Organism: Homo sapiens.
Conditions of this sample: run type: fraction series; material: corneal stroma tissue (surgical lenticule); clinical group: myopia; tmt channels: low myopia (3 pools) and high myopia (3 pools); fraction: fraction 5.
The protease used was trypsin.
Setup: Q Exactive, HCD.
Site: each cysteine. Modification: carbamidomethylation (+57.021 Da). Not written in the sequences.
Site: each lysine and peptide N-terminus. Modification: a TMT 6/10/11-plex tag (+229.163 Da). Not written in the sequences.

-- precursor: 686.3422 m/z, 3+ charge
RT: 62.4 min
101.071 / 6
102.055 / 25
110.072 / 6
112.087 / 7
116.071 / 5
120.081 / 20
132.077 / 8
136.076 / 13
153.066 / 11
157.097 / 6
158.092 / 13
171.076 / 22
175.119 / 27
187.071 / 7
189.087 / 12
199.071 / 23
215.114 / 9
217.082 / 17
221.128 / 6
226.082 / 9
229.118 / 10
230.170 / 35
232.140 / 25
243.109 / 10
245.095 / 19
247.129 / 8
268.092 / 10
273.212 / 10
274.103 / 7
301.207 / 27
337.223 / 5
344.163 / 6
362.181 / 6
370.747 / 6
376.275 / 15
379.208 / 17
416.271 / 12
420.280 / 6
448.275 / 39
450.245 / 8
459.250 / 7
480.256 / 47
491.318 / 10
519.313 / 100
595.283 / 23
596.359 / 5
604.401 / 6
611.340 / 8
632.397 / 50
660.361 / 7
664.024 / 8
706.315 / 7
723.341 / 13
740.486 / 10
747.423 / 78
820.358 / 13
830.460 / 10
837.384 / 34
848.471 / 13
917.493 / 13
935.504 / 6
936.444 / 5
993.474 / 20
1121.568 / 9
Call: AFALDTSEGVNQDTFGR [very high, 99%]
PTMs: only the fixed ones
Formula: C86[13C]4H138N23[15N]O31
Precursor error: -0.8 ppm
Bonds covered: 16 of 16
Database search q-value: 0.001
Protein match: Collagen alpha-3(VI) chain (COL6A3, P12111)
Protein's organism: Homo sapiens
Termini: one end was not made by the enzyme
Identified fragments:
101.07: Q immonium
102.06: E immonium
112.09: R-NH3 immonium
120.08: F immonium
157.10: int(GV)
158.09: y1-NH3+
171.08: int(TS-H2O)
175.12: y1+
187.07: int(EG)
189.09: int(TS)
199.07: int(DT-H2O)
215.11: y2-NH3+
217.08: int(DT)
229.12: int(LD)
230.17: whole tag
232.14: y2+
243.11: int(NQ)
273.21: a1+
274.10: int(SEG)
301.21: b1+
379.21: y3+
420.28: a2+
448.28: b2+
480.26: y4+
491.32: a3+
519.31: b3+
595.28: y5+
604.40: a4+
632.40: b4+
706.32: y6-NH3+
723.34: y6+
747.42: b5+
820.36: y7-NH3+
830.46: b6-H2O+
837.38: y7+
848.47: b6+
917.49: b7-H2O+
935.50: b7+
993.47: y9+
1121.57: b9+